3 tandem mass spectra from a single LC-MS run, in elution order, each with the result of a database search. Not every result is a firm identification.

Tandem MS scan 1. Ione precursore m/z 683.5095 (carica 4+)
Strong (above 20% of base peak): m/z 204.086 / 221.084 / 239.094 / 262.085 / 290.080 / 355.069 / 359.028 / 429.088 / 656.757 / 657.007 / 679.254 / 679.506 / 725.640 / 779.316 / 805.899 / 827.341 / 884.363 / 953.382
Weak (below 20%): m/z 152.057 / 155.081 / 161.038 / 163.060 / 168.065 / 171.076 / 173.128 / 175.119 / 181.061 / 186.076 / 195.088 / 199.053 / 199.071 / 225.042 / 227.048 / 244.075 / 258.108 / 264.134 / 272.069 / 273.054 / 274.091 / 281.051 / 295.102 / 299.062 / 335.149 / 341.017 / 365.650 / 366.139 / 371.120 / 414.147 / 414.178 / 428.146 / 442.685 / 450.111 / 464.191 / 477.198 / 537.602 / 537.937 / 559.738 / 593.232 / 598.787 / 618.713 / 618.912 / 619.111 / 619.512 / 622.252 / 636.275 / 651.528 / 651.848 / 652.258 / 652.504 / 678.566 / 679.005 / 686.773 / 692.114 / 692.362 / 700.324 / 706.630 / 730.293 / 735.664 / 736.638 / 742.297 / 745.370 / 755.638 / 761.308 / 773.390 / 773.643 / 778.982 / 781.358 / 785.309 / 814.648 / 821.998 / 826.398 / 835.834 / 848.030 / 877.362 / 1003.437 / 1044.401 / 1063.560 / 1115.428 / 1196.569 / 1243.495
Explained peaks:
m/z 175.119: y1
m/z 258.108: EGA internal
m/z 262.085: a2
m/z 272.069: b2-H2O
m/z 290.080: b2
m/z 335.149: y2
m/z 365.650: y5(2+)
m/z 414.178: y6(2+)
m/z 442.685: y7(2+)
m/z 450.111: b3
m/z 464.191: y3
m/z 593.232: y4
m/z 622.252: y11(2+)
m/z 679.005: precursor-H2O(4+)
m/z 679.254: precursor-NH3(4+)
m/z 679.506: precursor-NH3(4+) M+1
m/z 686.773: y12(2+)
m/z 730.293: y5
m/z 742.297: y20(3+)
m/z 761.308: y21(3+)
m/z 814.648: y22(3+)
m/z 827.341: y6
m/z 884.363: y7
m/z 1044.401: y8
m/z 1115.428: y9
m/z 1243.495: y11
Suggested sequence: C(cam)EC(cam)GP(ox)GGHVTC(cam)QEGAAC(cam)GPHEEC(cam)R (prob. 0.55)

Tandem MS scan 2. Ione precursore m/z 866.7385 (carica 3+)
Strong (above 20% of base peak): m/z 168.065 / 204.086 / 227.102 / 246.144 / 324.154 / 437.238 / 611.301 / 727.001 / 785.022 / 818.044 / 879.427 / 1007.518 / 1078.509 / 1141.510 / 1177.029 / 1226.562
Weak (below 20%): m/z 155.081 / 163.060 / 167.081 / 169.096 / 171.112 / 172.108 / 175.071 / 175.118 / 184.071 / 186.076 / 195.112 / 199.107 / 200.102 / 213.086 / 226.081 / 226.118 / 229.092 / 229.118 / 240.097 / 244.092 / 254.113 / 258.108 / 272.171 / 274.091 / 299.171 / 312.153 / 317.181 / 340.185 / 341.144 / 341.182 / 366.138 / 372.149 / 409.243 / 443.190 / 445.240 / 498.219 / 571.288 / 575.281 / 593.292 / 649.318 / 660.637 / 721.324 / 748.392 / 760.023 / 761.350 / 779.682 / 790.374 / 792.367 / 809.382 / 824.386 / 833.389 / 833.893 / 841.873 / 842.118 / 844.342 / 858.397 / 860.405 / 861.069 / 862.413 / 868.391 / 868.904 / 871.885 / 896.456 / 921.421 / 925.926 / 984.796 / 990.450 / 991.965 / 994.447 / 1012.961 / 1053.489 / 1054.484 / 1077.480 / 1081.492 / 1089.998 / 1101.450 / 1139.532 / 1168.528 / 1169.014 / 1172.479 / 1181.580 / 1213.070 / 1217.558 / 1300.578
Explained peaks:
m/z 175.071: b2
m/z 229.118: y2-NH3
m/z 246.144: y2
m/z 254.113: b3-H2O
m/z 299.171: y3-H2O
m/z 312.153: PDV internal
m/z 317.181: y3
m/z 324.154: PPE internal
m/z 340.185: PEL internal
m/z 341.144: PQD internal
m/z 372.149: NEQ internal
m/z 437.238: PPEL internal
m/z 443.190: ANEQ internal
m/z 445.240: y4
m/z 498.219: b5
m/z 571.288: PDVMK internal
m/z 593.292: b6-H2O
m/z 611.301: b6
m/z 649.318: PPELPD internal
m/z 824.386: b16-H2O(2+)
m/z 833.389: b16(2+)
m/z 833.893: b16(2+) M+1
m/z 868.391: b17-NH3(2+)
m/z 990.450: y10
m/z 994.447: y19(2+)
m/z 1012.961: b20(2+)
m/z 1053.489: b10
m/z 1077.480: y11
m/z 1141.510: b22(2+)
m/z 1177.029: b23(2+)
m/z 1181.580: b11
m/z 1217.558: b24-H2O(2+)
m/z 1226.562: b24(2+)
Suggested sequence: SSPPELPDVMKPQDSGSSANEQAVQ (prob. 0.99)
Monoisotopic mass: 2597.1915 Da
Intensity explained: 43%
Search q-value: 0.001
Order not shown by the fragments: P3-E5, P7-M10, P12-D14, S17-N20

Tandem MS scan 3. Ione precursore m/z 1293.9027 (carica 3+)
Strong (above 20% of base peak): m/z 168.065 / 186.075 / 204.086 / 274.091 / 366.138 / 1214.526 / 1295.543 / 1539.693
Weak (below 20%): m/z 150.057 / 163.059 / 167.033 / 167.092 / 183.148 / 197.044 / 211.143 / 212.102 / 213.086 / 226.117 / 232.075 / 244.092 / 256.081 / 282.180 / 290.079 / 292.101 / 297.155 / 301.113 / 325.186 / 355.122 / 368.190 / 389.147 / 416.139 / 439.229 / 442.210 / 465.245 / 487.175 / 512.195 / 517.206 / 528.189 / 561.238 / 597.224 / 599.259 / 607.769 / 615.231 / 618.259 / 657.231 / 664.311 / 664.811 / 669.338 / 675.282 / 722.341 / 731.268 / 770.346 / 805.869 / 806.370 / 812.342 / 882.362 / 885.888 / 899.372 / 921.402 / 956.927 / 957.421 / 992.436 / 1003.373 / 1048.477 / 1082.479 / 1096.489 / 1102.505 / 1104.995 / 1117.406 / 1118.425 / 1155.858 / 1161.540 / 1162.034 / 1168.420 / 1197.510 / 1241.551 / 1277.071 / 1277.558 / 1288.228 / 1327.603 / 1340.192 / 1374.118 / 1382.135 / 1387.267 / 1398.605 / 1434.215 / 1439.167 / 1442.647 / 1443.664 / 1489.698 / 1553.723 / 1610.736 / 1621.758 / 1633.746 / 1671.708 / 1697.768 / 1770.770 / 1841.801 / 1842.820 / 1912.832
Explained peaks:
m/z 244.092: DAG internal
m/z 282.180: PLA internal
m/z 297.155: PQA internal
m/z 301.113: b3
m/z 325.186: NPL internal
m/z 368.190: PQAA internal
m/z 389.147: C(cam)EV internal
m/z 416.139: b4
m/z 439.229: PQAAA internal
m/z 442.210: PLAC(cam) internal
m/z 487.175: b5
m/z 561.238: y4
m/z 597.224: b7-H2O
m/z 599.259: y11-NH3(2+)
m/z 607.769: y11(2+)
m/z 615.231: b7
m/z 618.259: y5
m/z 664.311: y12(2+)
m/z 664.811: y12(2+) M+1
m/z 675.282: y6
m/z 770.346: y14(2+)
m/z 805.869: y15(2+)
m/z 806.370: y15(2+) M+1
m/z 812.342: y7
m/z 885.888: y16(2+)
m/z 899.372: y8
m/z 921.402: y17(2+)
m/z 956.927: y18(2+)
m/z 957.421: y18(2+) M+1
m/z 992.436: y19(2+)
m/z 1003.373: b10
m/z 1096.489: y21-NH3(2+)
m/z 1104.995: y21(2+)
m/z 1117.406: b11
m/z 1161.540: y22(2+)
m/z 1162.034: y22(2+) M+1
m/z 1197.510: y11-NH3
m/z 1214.526: y11
m/z 1241.551: y23(2+)
m/z 1277.071: y24(2+)
m/z 1288.228: precursor-NH3(3+)
m/z 1327.603: y12
m/z 1382.135: y26(2+)
m/z 1398.605: b14
m/z 1439.167: y27(2+)
m/z 1442.647: y13
m/z 1539.693: y14
m/z 1610.736: y15
m/z 1671.708: b16
m/z 1770.770: y16
m/z 1841.801: y17
m/z 1842.820: y17 M+1
m/z 1912.832: y18
Suggested sequence: GDQDAGAC(cam)EVNPLAC(cam)LPQAAAC(cam)APDLPAFSHGGFSH(cam)N (prob. 0.65)

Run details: enzyme=trypsin. Tandem mass spectra were obtained by HCD.